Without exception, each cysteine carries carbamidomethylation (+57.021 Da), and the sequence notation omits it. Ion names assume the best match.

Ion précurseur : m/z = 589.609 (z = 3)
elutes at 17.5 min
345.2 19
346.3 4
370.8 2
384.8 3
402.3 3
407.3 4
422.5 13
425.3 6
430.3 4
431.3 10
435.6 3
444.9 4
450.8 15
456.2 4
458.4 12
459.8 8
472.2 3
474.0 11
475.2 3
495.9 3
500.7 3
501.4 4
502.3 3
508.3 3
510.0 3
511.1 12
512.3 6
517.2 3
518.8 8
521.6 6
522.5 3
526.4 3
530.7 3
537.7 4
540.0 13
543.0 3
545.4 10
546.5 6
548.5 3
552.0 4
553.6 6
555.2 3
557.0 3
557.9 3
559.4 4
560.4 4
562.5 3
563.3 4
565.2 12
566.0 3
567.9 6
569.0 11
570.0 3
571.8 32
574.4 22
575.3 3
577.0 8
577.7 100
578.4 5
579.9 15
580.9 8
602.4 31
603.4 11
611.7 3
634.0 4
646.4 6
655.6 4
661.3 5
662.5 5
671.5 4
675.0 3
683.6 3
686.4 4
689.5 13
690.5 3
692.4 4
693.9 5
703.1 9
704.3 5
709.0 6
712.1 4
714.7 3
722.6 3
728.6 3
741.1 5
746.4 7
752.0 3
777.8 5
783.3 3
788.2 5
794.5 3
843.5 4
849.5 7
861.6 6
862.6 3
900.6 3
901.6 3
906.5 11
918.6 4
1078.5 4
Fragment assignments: 345.2 is y3, 458.4 is y4, 545.4 is y5, 602.4 is y6, 689.5 is y7, 746.4 is y8, 861.6 is y9, 431.3 is y9 2+, 918.6 is y10, 459.8 is y10 2+, 402.3 is b3, 661.3 is b5, 849.5 is b7, 906.5 is b8, 511.1 is b9 2+, 1078.5 is b10, 540.0 is b10 2+, 422.5 is y9-H2O 2+, 450.8 is y10-H2O 2+, 574.4 is b11-H2O 2+, 603.4 is y6 isotope, 690.5 is y7 isotope, 862.6 is y9 isotope
Putative peptide: YTHVCSTGN(deam)GSGSLGLR
ID confidence: 98%
Modified residues: deamidation on N9; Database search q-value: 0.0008; Observed mass: 1765.805 Da

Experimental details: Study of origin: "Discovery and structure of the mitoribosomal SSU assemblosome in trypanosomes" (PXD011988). The analysed material came from Trypanosoma brucei brucei TREU927. The digest was prepared with trypsin. Mass spectrometer: LTQ Orbitrap Elite. Fragment tolerance: 0.5 m/z.